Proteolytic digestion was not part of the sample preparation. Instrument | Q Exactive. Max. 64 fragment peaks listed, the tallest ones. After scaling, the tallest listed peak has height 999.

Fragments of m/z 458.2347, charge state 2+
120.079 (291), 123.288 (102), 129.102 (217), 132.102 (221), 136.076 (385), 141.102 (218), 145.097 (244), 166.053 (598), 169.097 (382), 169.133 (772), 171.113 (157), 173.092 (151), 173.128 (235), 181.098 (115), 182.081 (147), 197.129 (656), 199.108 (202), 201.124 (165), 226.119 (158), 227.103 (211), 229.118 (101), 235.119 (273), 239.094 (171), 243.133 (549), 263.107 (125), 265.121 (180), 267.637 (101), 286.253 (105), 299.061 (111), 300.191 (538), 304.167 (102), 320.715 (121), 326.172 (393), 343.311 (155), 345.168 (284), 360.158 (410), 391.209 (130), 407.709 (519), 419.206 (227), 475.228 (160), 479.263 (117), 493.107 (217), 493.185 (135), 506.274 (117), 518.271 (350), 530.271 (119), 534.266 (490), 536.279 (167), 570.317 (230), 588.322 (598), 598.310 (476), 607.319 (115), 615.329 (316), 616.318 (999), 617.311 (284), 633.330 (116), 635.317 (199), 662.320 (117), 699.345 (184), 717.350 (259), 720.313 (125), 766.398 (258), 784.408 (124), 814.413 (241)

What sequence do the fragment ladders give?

Since the precursor at m/z 458.2347 has charge 2+, its neutral mass is 914.455 Da.

From the C-terminus, the y series, with water plus one proton (19.018) as its origin:
y1 182.081: +163.063 = Y
y? 475.228: +293.147 = a mass that would fit H + R
y? 588.322: +113.094 = L/I
y? 717.350: +129.028 = E
y? 814.413: +97.063 = P
From the last y ion to the intact peptide (MH+): 101.05 = T

The b series goes from the N-terminus, and its starting value is a proton (1.007):
b2 199.108: +198.101 = a mass that would fit P + T
b? 635.317: +436.209 = residues left unassigned
The whole peptide (MH+ - H2O) lies 262.13 above the last b ion, matching a mass that would fit V + Y

Between the cleavages of b 635.317 and y 475.228, by the precursor mass: 194.08 = a mass that would fit G + H
Between the cleavages of b 635.317 and y 182.081, by the precursor mass: 99.07 = V

What the steps support is TPEL{194.08}VY; they leave the rest open. L stands for leucine or isoleucine, which have the same mass.

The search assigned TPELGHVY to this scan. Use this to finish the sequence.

194.08 Da is GH, whose residues add up to 194.080.
Peptide mass: 914.450 Da (calculated).

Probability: 99%
Assigned peaks:
588.322 → y(5)
407.709 → y(7)++
534.266 → int PELGH
136.076 → Imm-Y
617.311 → b(6)-H2O
717.350 → y(6)
814.413 → y(7)
199.108 → b(2)
635.317 → b(6)
699.345 → y(6)-H2O
475.228 → y(4)
171.113 → a(2)
182.081 → y(1)
181.098 → b(2)-H2O
607.319 → a(6)